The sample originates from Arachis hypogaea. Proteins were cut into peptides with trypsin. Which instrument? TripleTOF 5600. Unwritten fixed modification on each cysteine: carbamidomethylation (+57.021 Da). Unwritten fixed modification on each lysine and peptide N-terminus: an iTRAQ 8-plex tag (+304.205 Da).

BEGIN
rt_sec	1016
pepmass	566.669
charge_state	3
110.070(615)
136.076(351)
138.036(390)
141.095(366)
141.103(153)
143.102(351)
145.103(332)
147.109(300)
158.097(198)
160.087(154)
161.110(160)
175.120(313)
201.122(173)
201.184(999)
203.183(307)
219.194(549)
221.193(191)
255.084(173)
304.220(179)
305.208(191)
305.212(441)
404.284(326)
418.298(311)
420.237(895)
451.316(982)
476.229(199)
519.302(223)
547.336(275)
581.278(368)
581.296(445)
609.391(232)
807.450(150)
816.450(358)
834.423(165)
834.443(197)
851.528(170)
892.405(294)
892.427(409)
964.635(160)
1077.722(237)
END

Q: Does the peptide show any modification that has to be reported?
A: No, none.

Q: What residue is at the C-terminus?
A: Lysine [K].

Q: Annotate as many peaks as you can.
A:
  451.316 y1 +K
  609.391 y3 +SA
  418.298 b1 +L
  547.336 b2 +E
  834.443 b5 +AES
  816.450 b5-H2O
  305.212 intact tag

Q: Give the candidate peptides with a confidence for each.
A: LEAESLAASAK (almost certain, 99%)

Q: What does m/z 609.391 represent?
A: Peak m/z 609.391 -> y3: the last 3 residues (SAK), charge 1+.

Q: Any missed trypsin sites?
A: Zero missed sites.